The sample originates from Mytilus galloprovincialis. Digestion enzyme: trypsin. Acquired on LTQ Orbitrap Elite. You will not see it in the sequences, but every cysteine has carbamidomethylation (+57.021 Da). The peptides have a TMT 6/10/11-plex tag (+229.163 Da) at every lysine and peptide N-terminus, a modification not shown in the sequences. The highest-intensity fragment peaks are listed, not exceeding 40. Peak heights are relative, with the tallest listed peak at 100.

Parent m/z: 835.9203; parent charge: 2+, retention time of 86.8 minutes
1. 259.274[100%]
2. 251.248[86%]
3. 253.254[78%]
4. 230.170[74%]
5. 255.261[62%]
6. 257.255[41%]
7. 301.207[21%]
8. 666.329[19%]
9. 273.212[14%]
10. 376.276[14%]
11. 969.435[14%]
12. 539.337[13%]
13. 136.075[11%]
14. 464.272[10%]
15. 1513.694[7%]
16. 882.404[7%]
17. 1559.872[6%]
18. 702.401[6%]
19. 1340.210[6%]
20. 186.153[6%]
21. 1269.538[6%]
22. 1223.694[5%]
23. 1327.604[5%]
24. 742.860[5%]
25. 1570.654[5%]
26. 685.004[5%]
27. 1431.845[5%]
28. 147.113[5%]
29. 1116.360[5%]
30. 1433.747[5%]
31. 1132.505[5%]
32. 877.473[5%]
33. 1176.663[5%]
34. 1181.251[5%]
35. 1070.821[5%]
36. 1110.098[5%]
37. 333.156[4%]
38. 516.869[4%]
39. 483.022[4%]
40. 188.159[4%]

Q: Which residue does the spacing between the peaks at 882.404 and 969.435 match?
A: The residue matching the gap of 87.031 is serine (S), residue mass 87.032.

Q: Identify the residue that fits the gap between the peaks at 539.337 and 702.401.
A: The observed gap, 163.064, agrees with the residue mass of tyrosine (Y), 163.063.

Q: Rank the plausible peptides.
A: AYSDESSYYK 99%

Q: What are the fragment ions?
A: intact tag at 230.170, b1 at 301.207, b4 at 666.329, a1 at 273.212, y1 at 376.276, b7 at 969.435, y2 at 539.337, imm(Y) at 136.075, b2 at 464.272, b6 at 882.404, y3 at 702.401, b8 at 1132.505

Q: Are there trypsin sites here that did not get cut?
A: None.